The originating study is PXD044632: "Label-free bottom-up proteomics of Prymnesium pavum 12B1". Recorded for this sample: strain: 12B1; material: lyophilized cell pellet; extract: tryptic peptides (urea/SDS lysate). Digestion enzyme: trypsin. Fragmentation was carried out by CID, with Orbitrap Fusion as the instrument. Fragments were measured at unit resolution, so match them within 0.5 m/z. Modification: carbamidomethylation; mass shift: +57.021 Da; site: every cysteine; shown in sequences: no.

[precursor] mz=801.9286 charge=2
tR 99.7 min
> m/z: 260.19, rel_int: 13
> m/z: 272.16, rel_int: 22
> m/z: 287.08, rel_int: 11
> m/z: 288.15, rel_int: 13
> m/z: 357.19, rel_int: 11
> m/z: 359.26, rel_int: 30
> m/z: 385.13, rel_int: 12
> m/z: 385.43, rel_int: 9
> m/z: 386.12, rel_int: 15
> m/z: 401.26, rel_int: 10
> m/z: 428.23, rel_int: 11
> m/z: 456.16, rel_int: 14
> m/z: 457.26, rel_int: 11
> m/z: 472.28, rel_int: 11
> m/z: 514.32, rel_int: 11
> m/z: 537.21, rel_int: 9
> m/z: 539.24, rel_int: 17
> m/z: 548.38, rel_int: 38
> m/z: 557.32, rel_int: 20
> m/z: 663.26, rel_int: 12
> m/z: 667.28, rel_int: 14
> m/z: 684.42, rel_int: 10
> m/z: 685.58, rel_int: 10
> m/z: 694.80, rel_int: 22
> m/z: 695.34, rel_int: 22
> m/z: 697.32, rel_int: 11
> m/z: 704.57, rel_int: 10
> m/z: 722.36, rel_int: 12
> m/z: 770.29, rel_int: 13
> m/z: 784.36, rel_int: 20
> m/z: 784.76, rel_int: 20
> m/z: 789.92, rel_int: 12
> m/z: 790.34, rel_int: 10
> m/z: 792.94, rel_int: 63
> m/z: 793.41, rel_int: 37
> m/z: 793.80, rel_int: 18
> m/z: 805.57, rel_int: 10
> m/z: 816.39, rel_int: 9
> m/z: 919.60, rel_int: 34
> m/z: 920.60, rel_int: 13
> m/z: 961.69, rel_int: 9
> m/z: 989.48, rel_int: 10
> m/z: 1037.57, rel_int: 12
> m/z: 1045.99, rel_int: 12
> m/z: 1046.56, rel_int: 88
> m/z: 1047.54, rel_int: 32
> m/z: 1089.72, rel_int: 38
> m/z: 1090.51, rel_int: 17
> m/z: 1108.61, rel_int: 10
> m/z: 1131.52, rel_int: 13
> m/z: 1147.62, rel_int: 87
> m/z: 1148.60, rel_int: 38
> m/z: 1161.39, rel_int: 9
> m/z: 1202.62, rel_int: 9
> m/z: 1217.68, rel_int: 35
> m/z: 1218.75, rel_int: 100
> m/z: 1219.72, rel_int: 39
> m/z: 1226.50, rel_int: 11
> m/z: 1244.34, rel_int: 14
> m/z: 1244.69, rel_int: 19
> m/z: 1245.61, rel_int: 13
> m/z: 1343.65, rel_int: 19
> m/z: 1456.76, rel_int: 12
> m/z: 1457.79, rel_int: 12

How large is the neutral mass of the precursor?
That works out to 1601.843 Da: (m/z − 1.00728) × 2.

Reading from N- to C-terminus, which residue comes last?
Arginine, i.e. R.

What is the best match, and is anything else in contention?
1. GNDVQGLNTGVFLLR - firm, 99%

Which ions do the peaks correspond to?
792.94 (p-H2O++) | 548.38 (y_4) | 1089.72 (y_10) | 1217.68 (y_11) | 919.60 (y_8) | 386.12 (b_4) | 667.28 (b_7-NH3) | 920.60 (y_8 isotope) | 288.15 (y_2) | 1037.57 (b_11-H2O) | 514.32 (b_5) | 287.08 (b_3) | 805.57 (y_7) | 401.26 (y_3) | 704.57 (y_6) | 684.42 (b_7) | 1202.62 (b_12)